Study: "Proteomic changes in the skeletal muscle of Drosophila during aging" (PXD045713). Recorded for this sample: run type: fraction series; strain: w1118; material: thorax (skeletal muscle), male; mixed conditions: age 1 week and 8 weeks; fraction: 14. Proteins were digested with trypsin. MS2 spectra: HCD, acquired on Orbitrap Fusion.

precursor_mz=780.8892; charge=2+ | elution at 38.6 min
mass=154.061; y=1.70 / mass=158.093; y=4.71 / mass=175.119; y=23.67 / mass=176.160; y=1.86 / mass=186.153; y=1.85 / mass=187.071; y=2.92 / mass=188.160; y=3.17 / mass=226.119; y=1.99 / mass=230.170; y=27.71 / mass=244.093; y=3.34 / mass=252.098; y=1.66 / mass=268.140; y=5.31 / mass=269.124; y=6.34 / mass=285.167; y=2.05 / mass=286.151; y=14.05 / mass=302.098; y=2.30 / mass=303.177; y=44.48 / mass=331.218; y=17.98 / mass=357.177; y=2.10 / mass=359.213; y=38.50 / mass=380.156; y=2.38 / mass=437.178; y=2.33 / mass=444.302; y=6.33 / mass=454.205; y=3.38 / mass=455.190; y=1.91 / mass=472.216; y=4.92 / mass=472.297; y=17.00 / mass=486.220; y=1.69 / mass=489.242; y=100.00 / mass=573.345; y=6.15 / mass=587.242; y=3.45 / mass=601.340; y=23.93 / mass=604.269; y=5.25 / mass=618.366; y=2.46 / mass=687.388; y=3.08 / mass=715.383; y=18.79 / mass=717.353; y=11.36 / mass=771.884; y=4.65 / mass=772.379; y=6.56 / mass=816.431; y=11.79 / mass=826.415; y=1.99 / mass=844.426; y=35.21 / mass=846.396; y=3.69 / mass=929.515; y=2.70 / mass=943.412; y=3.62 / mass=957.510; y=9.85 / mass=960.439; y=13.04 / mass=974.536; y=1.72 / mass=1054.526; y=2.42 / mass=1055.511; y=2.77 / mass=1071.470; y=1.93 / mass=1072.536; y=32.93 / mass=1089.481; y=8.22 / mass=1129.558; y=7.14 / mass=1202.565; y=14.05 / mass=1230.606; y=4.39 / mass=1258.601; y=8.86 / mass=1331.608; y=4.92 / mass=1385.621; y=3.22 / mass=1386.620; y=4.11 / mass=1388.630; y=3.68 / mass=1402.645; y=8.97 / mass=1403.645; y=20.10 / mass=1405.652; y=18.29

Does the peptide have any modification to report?
Yes. To report: a TMT 6/10/11-plex tag on the N-terminus.

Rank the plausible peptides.
[TMT6plex]-ELENELDGEQR, probability 0.99

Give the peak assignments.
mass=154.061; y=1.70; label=unknown / mass=158.093; y=4.71; label=y1-NH3 / mass=175.119; y=23.67; label=y1 / mass=176.160; y=1.86; label=unknown / mass=186.153; y=1.85; label=unknown / mass=187.071; y=2.92; label=int GE / mass=188.160; y=3.17; label=unknown / mass=226.119; y=1.99; label=unknown / mass=230.170; y=27.71; label=whole tag / mass=244.093; y=3.34; label=int EN / mass=252.098; y=1.66; label=unknown / mass=268.140; y=5.31; label=unknown / mass=269.124; y=6.34; label=unknown / mass=285.167; y=2.05; label=y2-H2O / mass=286.151; y=14.05; label=y2-NH3 / mass=302.098; y=2.30; label=int DGE / mass=303.177; y=44.48; label=y2 / mass=331.218; y=17.98; label=a1 / mass=357.177; y=2.10; label=int LEN / mass=359.213; y=38.50; label=b1 / mass=380.156; y=2.38; label=unknown / mass=437.178; y=2.33; label=unknown / mass=444.302; y=6.33; label=a2 / mass=454.205; y=3.38; label=unknown / mass=455.190; y=1.91; label=unknown / mass=472.216; y=4.92; label=y4-NH3 / mass=472.297; y=17.00; label=b2 / mass=486.220; y=1.69; label=int LENE / mass=489.242; y=100.00; label=y4 / mass=573.345; y=6.15; label=a3 / mass=587.242; y=3.45; label=y5-NH3 / mass=601.340; y=23.93; label=b3 / mass=604.269; y=5.25; label=y5 / mass=618.366; y=2.46; label=unknown / mass=687.388; y=3.08; label=a4 / mass=715.383; y=18.79; label=b4 / mass=717.353; y=11.36; label=y6 / mass=771.884; y=4.65; label=precursor-H2O++ / mass=772.379; y=6.56; label=precursor-NH3++ / mass=816.431; y=11.79; label=a5 / mass=826.415; y=1.99; label=b5-H2O / mass=844.426; y=35.21; label=b5 / mass=846.396; y=3.69; label=y7 / mass=929.515; y=2.70; label=a6 / mass=943.412; y=3.62; label=y8-NH3 / mass=957.510; y=9.85; label=b6 / mass=960.439; y=13.04; label=y8 / mass=974.536; y=1.72; label=unknown / mass=1054.526; y=2.42; label=b7-H2O / mass=1055.511; y=2.77; label=b7-NH3 / mass=1071.470; y=1.93; label=y9-H2O / mass=1072.536; y=32.93; label=b7 / mass=1089.481; y=8.22; label=y9 / mass=1129.558; y=7.14; label=b8 / mass=1202.565; y=14.05; label=y10 / mass=1230.606; y=4.39; label=a9 / mass=1258.601; y=8.86; label=b9 / mass=1331.608; y=4.92; label=unknown / mass=1385.621; y=3.22; label=unknown / mass=1386.620; y=4.11; label=unknown / mass=1388.630; y=3.68; label=unknown / mass=1402.645; y=8.97; label=unknown / mass=1403.645; y=20.10; label=unknown / mass=1405.652; y=18.29; label=unknown

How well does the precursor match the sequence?
The theoretical m/z is 780.8888, which gives an error of +0.5 ppm.

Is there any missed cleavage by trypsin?
No, none.